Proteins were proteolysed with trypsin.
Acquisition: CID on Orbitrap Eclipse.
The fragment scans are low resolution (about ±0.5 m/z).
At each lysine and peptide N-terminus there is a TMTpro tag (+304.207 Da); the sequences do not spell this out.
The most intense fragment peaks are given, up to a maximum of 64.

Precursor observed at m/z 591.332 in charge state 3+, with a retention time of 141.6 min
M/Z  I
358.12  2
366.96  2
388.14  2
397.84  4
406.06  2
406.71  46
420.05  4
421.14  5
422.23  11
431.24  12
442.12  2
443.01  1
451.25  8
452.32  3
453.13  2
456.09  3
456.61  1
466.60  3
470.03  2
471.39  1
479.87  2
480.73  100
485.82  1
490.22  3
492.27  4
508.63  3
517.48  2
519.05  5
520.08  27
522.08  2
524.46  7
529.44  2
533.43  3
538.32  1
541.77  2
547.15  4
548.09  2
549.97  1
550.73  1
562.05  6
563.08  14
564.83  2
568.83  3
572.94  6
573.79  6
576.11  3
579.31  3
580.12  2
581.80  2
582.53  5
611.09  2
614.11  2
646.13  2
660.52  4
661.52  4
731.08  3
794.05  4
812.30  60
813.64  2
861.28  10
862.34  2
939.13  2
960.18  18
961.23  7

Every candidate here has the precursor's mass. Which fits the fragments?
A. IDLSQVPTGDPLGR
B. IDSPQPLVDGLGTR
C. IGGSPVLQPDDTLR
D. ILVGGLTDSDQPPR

Answer: A, IDLSQVPTGDPLGR.

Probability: 0.99
Annotation: 406.71 [y8^2+] | 431.24 [b5^2+] | 456.09 [y9^2+] | 480.73 [b6^2+] | 520.08 [y10^2+ or b7-18^2+] | 646.13 [b3] | 812.30 [y8] | 861.28 [b5] | 862.34 [b5 iso1] | 960.18 [b6] | 961.23 [b6 iso1]